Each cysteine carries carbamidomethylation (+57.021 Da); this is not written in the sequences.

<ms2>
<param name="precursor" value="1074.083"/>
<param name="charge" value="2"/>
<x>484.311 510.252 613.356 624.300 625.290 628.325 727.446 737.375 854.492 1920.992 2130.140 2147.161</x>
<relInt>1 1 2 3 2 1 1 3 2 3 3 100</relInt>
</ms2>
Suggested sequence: LIKEELQSQVELLNSFEK
Probability correct: 90%
Runners-up: none
PTMs: none
Molecular formula: C96H159N23O32
Theoretical neutral mass: 2146.1522 Da
Explained intensity: 94%
Bonds covered: 7 of 17
Organism: Homo sapiens
Residues the ladder does not order: K3-E4, L6-Q7, S8-L12, S15-K18
Assignments:
510.25  y4
624.30  y5
737.38  y6
1920.99  y16
484.31  b4
613.36  b5
854.49  b7
2147.16  precursor

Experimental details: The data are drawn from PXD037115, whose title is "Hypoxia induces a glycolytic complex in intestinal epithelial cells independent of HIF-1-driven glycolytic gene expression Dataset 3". The sample comes from Homo sapiens. Conditions of this sample: strain: Caco-2; material: cells. enzyme=trypsin. Data acquired on Q Exactive. Fragment m/z values are singly charged equivalents where a charge could be assigned, and as recorded otherwise.